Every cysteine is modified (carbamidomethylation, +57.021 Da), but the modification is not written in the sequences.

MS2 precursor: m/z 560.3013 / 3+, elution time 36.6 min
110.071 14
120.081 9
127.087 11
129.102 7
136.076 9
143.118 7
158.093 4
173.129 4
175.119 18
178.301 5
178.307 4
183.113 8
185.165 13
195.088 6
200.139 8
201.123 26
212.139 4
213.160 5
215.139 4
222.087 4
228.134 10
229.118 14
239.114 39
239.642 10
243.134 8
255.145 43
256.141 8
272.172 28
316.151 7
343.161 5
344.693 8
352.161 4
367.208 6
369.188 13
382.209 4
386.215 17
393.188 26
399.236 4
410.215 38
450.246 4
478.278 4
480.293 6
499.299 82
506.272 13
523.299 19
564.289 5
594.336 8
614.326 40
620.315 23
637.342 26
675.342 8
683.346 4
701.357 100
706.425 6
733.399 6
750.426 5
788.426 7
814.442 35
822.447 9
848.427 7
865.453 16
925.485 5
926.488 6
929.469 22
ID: THK(carb)INIDISDLNPR
Confidence: fairly high, 90%
Modifications: carbamylation on K3
Molecular formula: C71H119N23O24
Monoisotopic mass: 1677.8798 Da
Mass error: +1.3 ppm
Share of listed intensity explained: 78%
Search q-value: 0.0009
Observed mass: 1677.882 Da
Residues the ladder does not order: T1-H2
Interpreted peaks: imm(H) = 110.071, y1-NH3+ = 158.093, internal-IS-CO = 173.129, y1+ = 175.119, internal-IS-H2O = 183.113, internal-IN-CO = 200.139, internal-IS = 201.123, internal-IN = 228.134, internal-ID = 229.118, b2+ = 239.114, y2-NH3+ = 255.145, y2+ = 272.172, internal-DIS = 316.151, internal-NID = 343.161, y3-NH3+ = 369.188, y3+ = 386.215, b3-NH3+ = 393.188, internal-K(carb)IN = 399.236, b3+ = 410.215, y4+ = 499.299, b4-NH3+ = 506.272, b4+ = 523.299, y5+ = 614.326, b5-NH3+ = 620.315, b5+ = 637.342, y6-H2O+ = 683.346, y6+ = 701.357, b6-NH3+ = 733.399, b6+ = 750.426, y7+ = 814.442, b7-NH3+ = 848.427, b7+ = 865.453, y8+ = 929.469

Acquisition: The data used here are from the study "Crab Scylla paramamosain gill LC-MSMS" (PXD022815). The sample was obtained from Scylla paramamosain. Proteolysis: trypsin. Fragment spectra were generated by HCD and measured on Orbitrap Fusion Lumos.